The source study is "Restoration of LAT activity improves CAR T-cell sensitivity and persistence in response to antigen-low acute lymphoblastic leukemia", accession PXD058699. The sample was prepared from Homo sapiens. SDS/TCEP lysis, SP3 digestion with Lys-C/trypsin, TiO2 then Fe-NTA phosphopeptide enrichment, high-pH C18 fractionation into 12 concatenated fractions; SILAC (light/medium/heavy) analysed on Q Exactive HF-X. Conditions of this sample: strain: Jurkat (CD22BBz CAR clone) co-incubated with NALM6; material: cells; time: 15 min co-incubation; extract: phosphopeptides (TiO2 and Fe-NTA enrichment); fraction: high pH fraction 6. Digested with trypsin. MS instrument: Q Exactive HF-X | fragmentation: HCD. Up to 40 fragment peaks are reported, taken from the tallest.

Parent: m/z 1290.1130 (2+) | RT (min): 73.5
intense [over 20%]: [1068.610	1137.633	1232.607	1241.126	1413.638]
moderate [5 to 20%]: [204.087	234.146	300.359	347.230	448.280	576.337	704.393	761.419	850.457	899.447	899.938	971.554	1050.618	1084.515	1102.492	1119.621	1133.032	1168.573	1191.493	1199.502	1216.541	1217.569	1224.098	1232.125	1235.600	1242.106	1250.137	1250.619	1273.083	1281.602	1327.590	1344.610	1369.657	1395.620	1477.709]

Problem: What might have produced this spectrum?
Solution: GAWGNNMNSGLNKS[Phospho]PPLGGAQTISK
Conf.: confident
Competing matches: none

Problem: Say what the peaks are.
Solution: 234.146 [y2] | 347.230 [y3] | 448.280 [y4] | 576.337 [y5] | 704.393 [y7] | 761.419 [y8] | 971.554 [y10] | 1068.610 [y11] | 1235.600 [y12] | 1133.032 [y22^2] | 1102.492 [b11] | 1216.541 [b12] | 1344.610 [b13] | 1137.633 [y12-H3PO4] | 1199.502 [b12-NH3] | 1327.590 [b13-NH3] | 1413.638 [b14-H3PO4] | 1241.126 [p-H3PO4^2] | 1281.602 [p-NH3^2]